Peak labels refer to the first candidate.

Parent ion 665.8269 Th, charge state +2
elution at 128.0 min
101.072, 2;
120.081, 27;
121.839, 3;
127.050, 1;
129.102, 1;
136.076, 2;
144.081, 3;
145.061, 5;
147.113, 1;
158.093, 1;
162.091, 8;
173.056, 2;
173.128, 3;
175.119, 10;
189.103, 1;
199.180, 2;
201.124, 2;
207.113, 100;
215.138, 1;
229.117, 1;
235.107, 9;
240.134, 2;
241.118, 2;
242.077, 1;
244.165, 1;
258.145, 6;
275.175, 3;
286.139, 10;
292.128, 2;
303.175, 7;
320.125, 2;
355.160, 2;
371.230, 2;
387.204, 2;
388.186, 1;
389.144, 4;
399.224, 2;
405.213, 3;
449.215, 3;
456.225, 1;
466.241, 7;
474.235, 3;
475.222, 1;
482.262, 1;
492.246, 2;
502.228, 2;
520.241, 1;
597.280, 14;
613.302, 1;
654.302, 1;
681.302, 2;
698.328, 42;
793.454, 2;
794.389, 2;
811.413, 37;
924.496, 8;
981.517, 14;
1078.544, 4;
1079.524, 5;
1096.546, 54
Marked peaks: {"y1 +R": 175.119, "y2 +Q": 303.175, "y3 +Y": 466.241, "y4 +M": 597.280, "y5 +T": 698.328, "y6 +L": 811.413, "y7 +L": 924.496, "y8 +G": 981.517, "y9 +N(deam)": 1096.546, "b2 +SF": 235.107, "b5 +N(deam)GL": 520.241, "y1-NH3": 158.093, "y3-NH3": 449.215, "y5-NH3": 681.302, "y6-NH3": 794.389, "y8-H2O^2": 482.262, "y9-H2O": 1078.544, "y9-NH3": 1079.524, "y10-H2O^2": 613.302, "b4-H2O": 389.144, "b5-H2O": 502.228, "a2": 207.113, "a5": 492.246, "N(deam)G-CO internal": 145.061, "N(deam)G internal": 173.056, "LT internal": 215.138, "N(deam)GL internal": 286.139, "YQ internal": 292.128, "FN(deam)G internal": 320.125, "N(deam)GLL internal": 399.224, "Q immonium": 101.072, "F immonium": 120.081, "Y immonium": 136.076}
Peptide call: SFN(deam)GLLTMYQR (high, 99%)
PTMs: deamidation on N3; Calculated mass: 1329.6387 Da; Intensity explained: 86%; Bond coverage: 9 of 10; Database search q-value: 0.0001; Precursor neutral mass: 1329.639 Da; Order taken from the database: S1-F2

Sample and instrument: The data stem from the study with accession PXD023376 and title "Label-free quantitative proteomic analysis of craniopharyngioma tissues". Organism(s): Homo sapiens. Frozen tumor tissue digested with trypsin; label-free nanoLC-MS/MS on Ultimate 3000 RSLC with EASY-Spray C18 50 cm column coupled to Q Exactive Plus, data-dependent top-15 HCD acquisition. The sample: material: tumor tissue; clinical group: adamantinomatous craniopharyngioma. Enzymatic digestion was performed using trypsin. Note that the data were acquired on Q Exactive Plus with HCD fragmentation.